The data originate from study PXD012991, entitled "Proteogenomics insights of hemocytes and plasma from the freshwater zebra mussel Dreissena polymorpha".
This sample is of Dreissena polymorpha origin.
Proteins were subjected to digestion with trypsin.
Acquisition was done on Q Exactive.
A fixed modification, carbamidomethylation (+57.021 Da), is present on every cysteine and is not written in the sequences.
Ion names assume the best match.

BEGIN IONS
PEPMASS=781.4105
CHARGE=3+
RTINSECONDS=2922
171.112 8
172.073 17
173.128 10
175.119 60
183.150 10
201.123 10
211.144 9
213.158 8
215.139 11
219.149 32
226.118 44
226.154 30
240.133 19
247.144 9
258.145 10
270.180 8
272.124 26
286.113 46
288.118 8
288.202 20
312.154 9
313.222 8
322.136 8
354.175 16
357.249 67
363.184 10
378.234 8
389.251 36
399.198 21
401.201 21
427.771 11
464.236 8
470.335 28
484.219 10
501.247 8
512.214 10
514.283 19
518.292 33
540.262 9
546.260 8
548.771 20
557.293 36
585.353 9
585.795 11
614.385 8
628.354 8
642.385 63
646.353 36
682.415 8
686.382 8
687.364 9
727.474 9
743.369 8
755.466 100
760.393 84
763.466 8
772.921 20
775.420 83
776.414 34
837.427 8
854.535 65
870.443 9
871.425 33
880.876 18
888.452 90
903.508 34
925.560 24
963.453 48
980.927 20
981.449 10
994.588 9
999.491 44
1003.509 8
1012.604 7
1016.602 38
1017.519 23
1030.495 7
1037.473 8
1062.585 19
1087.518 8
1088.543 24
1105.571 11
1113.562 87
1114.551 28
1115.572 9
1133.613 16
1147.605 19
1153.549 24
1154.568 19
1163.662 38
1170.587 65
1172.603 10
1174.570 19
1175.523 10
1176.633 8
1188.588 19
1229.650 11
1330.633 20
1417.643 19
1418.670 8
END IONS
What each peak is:
- 175.119: y1
- 288.202: y2
- 389.251: y3
- 518.292: y4
- 646.353: y5
- 760.393: y6
- 888.452: y7
- 1113.562: y9
- 557.293: y9(2+)
- 1170.587: y10
- 585.795: y10(2+)
- 1417.643: y12
- 313.222: b3
- 642.385: b6
- 755.466: b7
- 378.234: b7(2+)
- 854.535: b8
- 427.771: b8(2+)
- 925.560: b9
- 1012.604: b10
- 1229.650: b12
- 743.369: y6-17
- 870.443: y7-18
- 871.425: y7-17
- 999.491: y8-17
- 548.771: y9-17(2+)
- 1153.549: y10-17
- 994.588: b10-18
- 614.385: a6
- 727.474: a7
- 171.112: int. VA
- 213.158: int. IV
- 215.139: int. TL
- 226.118: int. PQ
- 240.133: int. VAS-18
- 258.145: int. VAS
- 288.118: int. ASE
- 354.175: int. PQQ
- 401.201: int. LASE
Sequences that fit:
1. KLASEIIVASCGPQQNQETLR | very high, 99%
Mods: only the fixed ones | Explained intensity: 52% | Cleavages seen: 15 of 20 | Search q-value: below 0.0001 | Protein: Electron transfer flavoprotein subunit beta (DPMN_075817, A0A9D3YIV6) | Protein's organism: Dreissena polymorpha | Precursor neutral mass: 2341.210 Da
Further peaks fit a co-eluting peptide: NGNLFLKPTLTSEK [z=2] - b2 172.073, b3 286.113, y3 363.184, b4 399.198, y4 464.236, y7 775.420, y8 903.508, y9 1016.602, y10 1163.662